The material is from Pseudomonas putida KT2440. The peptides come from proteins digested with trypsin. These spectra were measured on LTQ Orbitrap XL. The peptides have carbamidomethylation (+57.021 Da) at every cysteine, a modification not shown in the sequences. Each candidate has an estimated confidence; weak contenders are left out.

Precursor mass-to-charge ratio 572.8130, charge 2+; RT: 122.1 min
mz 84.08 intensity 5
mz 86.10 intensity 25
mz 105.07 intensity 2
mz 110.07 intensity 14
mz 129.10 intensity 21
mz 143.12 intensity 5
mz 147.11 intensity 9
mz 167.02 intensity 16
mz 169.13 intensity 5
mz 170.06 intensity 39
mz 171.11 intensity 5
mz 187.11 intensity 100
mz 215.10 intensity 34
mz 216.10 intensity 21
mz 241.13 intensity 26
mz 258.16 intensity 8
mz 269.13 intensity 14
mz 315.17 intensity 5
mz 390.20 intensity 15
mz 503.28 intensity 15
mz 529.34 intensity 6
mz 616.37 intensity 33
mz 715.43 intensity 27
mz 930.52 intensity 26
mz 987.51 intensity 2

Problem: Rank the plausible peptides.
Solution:
1) DVSQVLLNEK - 0.99

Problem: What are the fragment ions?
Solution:
immonium K-NH3	84.08
immonium L/I	86.10
y1-H2O	129.10
y1	147.11
a2	187.11
b2	215.10
internal-SQ	216.10
internal-VSQ	315.17
y3	390.20
y4	503.28
y5	616.37
y6	715.43
y8	930.52

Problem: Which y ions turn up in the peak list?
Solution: y1, y3, y4, y5, y6 and y8.

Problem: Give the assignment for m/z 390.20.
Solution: The m/z 390.20 peak is y3, meaning the last 3 residues (NEK), charge 1+.